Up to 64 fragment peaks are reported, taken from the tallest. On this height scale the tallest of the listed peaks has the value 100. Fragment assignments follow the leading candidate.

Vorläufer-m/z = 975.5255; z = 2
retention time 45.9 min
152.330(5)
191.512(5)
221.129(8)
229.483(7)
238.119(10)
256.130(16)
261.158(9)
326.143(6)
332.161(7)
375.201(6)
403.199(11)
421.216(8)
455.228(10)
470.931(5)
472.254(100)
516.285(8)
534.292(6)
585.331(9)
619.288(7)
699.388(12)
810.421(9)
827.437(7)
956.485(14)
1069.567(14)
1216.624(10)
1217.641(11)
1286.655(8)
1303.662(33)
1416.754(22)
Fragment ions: {"b3-H2O": 256.13, "y2": 261.16, "y3": 375.20, "b4-H2O": 403.20, "b4": 421.22, "y4-NH3": 455.23, "y4": 472.25, "b5-H2O": 516.29, "b5": 534.29, "y5": 585.33, "y6": 699.39, "y7-NH3": 810.42, "y7": 827.44, "y8": 956.49, "y9": 1069.57, "y10": 1216.62, "y11-NH3": 1286.66, "y11": 1303.66, "y12": 1416.75}
Ranking:
#1 ATTFLLSFLEQNLPNNK (prob. 99%)
Formula: C89H140N22O27 | Precursor mass error: +5.4 ppm | Share of listed intensity explained: 82% | Cleavages seen: 12 of 16 | Residues the ladder does not order: A1-F4, N16-K17

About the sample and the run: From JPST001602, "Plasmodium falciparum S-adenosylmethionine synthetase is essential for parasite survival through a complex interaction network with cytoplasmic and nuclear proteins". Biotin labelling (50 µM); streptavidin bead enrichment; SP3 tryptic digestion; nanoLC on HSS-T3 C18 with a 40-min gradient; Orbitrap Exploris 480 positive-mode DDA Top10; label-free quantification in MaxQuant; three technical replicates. Conditions of this sample: organism: Plasmodium falciparum; strain: NF54; extract: streptavidin pull-down of biotinylated proteins; method: nanoLC-MS/MS Orbitrap Exploris 480 DDA positive mode. Digestion was done with trypsin. MS/MS fragmentation: HCD.